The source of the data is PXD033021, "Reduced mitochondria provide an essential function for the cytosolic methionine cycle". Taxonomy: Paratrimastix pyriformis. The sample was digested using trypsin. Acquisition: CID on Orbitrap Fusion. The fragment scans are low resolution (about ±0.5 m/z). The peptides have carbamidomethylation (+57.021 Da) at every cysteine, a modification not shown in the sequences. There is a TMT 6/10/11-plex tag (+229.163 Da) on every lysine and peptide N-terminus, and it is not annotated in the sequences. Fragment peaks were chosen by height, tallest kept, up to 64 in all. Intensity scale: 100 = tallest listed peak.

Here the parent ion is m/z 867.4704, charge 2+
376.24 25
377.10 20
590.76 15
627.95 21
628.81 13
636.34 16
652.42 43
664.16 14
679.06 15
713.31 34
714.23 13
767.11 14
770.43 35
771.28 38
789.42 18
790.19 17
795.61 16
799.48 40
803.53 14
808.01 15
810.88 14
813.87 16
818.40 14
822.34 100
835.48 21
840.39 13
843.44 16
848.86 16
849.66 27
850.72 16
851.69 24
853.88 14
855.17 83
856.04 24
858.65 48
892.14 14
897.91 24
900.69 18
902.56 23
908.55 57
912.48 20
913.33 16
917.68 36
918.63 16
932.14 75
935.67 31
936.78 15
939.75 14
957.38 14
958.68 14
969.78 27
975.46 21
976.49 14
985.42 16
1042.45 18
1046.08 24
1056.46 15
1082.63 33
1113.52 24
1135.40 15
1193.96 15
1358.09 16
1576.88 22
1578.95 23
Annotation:
  376.24 y1 +K
  636.34 y3 +ME
  822.34 y5 +GE
  935.67 y6 +L
  1082.63 y7 +F
  652.42 b3 +FFQ
  799.48 b4 +F
  912.48 b5 +L
  969.78 b6 +G
  858.65 prec-H2O^2+
  936.78 y6 isotope
Match: FFQFLGEMEK
Probability correct: 99%
Runners-up: nothing close
Modifications: only the fixed ones
Formula: C77[13C]8H126N14[15N]2O20S
Precursor error: -0.1 ppm
Source protein: COMM domain-containing protein (PAPYR_2363, A0ABQ8UVB6)
Protein positions: 54-63
Measured neutral mass: 1732.926 Da
Termini: one end was not made by the enzyme
Order not fixed by the main ion series: F1-Q3, M8-E9